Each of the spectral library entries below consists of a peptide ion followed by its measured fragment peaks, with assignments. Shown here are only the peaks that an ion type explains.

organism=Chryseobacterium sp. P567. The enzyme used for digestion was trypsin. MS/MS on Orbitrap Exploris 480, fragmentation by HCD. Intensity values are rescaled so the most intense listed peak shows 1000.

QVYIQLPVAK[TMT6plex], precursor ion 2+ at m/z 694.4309
136.0755: I = 205 = imm(Y)
169.1335: I = 21 = PV-CO internal
197.1283: I = 26 = PV internal
200.1392: I = 204 = a(2)
210.1235: I = 69 = b(2)-H2O
214.1544: I = 23 = IQ-CO internal
228.1340: I = 182 = b(2)
230.1699: I = 328 = intact tag
242.1497: I = 103 = IQ internal
249.1593: I = 75 = YI-CO internal
263.1385: I = 22 = VY internal
277.1542: I = 49 = YI internal
373.1868: I = 88 = b(3)-H2O
374.1703: I = 63 = b(3)-NH3
376.2755: I = 292 = y(1)
391.1972: I = 170 = b(3)
405.2128: I = 88 = YIQ internal
447.3125: I = 203 = y(2)
486.2687: I = 30 = b(4)-H2O
487.2521: I = 35 = b(4)-NH3
504.2816: I = 41 = b(4)
546.3807: I = 53 = y(3)
614.3290: I = 45 = b(5)-H2O
643.4332: I = 1000 = y(4)
756.5166: I = 183 = y(5)
867.5496: I = 57 = y(6)-NH3
884.5746: I = 98 = y(6)
997.6593: I = 54 = y(7)
1160.7189: I = 43 = y(8)
Confidence in the match: 0.99

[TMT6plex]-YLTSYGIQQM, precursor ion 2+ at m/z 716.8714
136.0756: I = 211 = imm(Y)
143.1178: I = 79 = GI-CO internal
150.0582: I = 150 = y(1)
171.1127: I = 38 = GI internal
230.1701: I = 129 = intact tag
242.1498: I = 27 = IQ internal
257.1243: I = 54 = QQ internal
260.1062: I = 279 = y(2)-H2O
261.0902: I = 214 = y(2)-NH3
278.1158: I = 75 = y(2)
365.2386: I = 40 = a(1)
388.1648: I = 117 = y(3)-H2O
389.1472: I = 41 = y(3)-NH3
393.2337: I = 145 = b(1)
478.3230: I = 31 = a(2)
506.3176: I = 140 = b(2)
589.3535: I = 26 = b(3)-H2O
607.3651: I = 161 = b(3)
666.4028: I = 38 = a(4)
676.3863: I = 126 = b(4)-H2O
694.3969: I = 323 = b(4)
829.4645: I = 100 = a(5)
839.4482: I = 79 = b(5)-H2O
857.4593: I = 188 = b(5)
886.4840: I = 25 = a(6)
896.4706: I = 26 = b(6)-H2O
914.4807: I = 1000 = b(6)
999.5702: I = 122 = a(7)
1027.5654: I = 204 = b(7)
1155.6241: I = 62 = b(8)
Confidence in the match: 0.99

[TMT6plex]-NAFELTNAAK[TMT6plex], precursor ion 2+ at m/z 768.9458
120.0807: I = 84 = imm(F)
230.1704: I = 1000 = intact tag
316.2186: I = 55 = a(1)
344.2137: I = 191 = b(1)
376.2764: I = 432 = y(1)
387.2552: I = 105 = a(2)
415.2516: I = 122 = b(2)
447.3129: I = 152 = y(2)
518.3500: I = 76 = y(3)
562.3174: I = 72 = b(3)
632.3911: I = 72 = y(4)
691.3598: I = 185 = b(4)
733.4373: I = 108 = y(5)
760.4364: I = 84 = precursor-NH3++
804.4437: I = 58 = b(5)
846.5251: I = 54 = y(6)
905.4904: I = 66 = b(6)
975.5596: I = 44 = y(7)
Confidence in the match: 0.99

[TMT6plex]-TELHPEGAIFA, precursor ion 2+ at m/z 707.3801
110.0711: I = 156 = imm(H)
120.0807: I = 163 = imm(F)
199.1077: I = 50 = PE-CO internal
227.1028: I = 107 = PE internal
230.1701: I = 199 = intact tag
233.1649: I = 28 = IF-CO internal
237.1234: I = 89 = y(2)
261.1600: I = 27 = IF internal
284.1241: I = 326 = PEG internal
331.2175: I = 27 = b(1)
355.1613: I = 340 = PEGA internal
404.2317: I = 37 = b(5)++
460.2605: I = 220 = b(2)
468.2457: I = 72 = PEGAI internal
468.7531: I = 272 = b(6)++
497.2639: I = 880 = b(7)++
532.7823: I = 1000 = b(8)++
545.3458: I = 52 = a(3)
573.3444: I = 463 = b(3)
589.3242: I = 90 = b(9)++
682.4085: I = 241 = a(4)
710.4033: I = 944 = b(4)
993.5219: I = 33 = b(7)
1036.5615: I = 28 = a(8)
1064.5565: I = 61 = b(8)
Confidence in the match: 0.99